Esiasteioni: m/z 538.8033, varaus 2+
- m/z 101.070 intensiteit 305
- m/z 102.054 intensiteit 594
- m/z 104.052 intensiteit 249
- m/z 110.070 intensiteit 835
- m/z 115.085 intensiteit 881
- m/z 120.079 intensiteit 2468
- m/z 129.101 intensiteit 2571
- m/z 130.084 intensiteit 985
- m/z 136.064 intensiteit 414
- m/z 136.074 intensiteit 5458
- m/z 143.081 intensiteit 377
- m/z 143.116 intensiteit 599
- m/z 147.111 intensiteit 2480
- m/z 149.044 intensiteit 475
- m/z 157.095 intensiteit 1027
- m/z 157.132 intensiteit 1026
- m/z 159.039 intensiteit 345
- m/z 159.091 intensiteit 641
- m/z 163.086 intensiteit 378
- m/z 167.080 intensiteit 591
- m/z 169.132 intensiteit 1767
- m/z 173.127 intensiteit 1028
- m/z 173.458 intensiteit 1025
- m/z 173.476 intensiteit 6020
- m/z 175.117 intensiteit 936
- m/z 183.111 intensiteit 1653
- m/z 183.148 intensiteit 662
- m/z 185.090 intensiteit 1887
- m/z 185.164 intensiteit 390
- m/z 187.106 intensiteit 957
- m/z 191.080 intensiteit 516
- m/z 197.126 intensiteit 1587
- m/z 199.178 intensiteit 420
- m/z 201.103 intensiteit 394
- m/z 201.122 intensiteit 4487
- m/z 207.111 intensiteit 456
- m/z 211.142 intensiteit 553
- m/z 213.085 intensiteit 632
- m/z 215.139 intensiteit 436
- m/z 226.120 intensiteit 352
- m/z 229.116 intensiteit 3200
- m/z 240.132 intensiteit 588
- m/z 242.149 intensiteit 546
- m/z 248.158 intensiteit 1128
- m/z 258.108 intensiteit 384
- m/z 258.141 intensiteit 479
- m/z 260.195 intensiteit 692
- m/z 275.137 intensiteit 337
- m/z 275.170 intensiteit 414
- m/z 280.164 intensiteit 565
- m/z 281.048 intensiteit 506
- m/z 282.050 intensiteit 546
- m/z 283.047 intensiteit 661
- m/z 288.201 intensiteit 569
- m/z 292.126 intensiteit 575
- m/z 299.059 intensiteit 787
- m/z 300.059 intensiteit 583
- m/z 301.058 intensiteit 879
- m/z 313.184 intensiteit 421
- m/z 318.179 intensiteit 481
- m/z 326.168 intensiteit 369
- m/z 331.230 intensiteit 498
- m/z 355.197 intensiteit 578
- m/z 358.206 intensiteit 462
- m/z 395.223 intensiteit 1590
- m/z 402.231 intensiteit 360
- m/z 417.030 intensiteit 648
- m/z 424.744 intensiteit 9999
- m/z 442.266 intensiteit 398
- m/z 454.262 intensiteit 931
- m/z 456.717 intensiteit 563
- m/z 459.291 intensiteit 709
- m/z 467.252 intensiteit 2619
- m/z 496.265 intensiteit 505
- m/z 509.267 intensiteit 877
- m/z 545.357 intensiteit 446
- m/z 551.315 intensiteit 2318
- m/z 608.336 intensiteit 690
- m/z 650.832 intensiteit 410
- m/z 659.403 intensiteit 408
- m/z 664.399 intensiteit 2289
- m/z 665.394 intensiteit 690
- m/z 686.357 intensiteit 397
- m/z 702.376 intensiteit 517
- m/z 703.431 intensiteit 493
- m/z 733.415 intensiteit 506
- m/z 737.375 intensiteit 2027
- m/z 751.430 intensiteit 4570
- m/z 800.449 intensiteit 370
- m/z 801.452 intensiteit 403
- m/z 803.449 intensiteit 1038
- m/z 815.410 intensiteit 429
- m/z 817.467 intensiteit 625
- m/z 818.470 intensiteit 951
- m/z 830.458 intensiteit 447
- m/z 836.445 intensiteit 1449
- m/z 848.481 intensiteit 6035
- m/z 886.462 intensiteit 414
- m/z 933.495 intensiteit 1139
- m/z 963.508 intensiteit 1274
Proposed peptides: {"IDPSLGVFTK": "near certain, 99%"}
Molecular formula: C50H81N11O15; Theoretical neutral mass: 1075.5914 Da; Error: +0.6 ppm; Share of listed intensity explained: 43%; Bond coverage: 8 of 9; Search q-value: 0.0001; Observed mass: 1075.592 Da
Annotation:
120.079,imm(F)
129.101,y(1)-H2O
130.084,y(1)-NH3
147.111,y(1)
201.122,a(2)
229.116,b(2)
240.132,internal-SLG-H2O
248.158,y(2)
258.141,internal-SLG
326.168,b(3)
355.197,internal-PSLG
395.223,y(3)
424.744,y(8)^2
454.262,internal-PSLGV
551.315,y(5)
664.399,y(6)
733.415,y(7)-H2O
751.430,y(7)
848.481,y(8)
963.508,y(9)

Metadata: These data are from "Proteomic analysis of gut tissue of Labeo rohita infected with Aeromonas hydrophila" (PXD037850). Taxon: Labeo rohita. Proteomic comparison of intestine tissue of Labeo rohita (rohu) infected with Aeromonas hydrophila versus PBS-injected controls, sampled 48 hours after challenge. Label-free discovery proteomics on four pooled samples per group, with targeted SRM validation. Recorded for this sample: material: intestine tissue; treatment: vehicle (PBS injection); time: 48 hours post infection. Proteolysis: trypsin. Tandem mass spectra were obtained on Orbitrap Fusion by means of HCD fragmentation.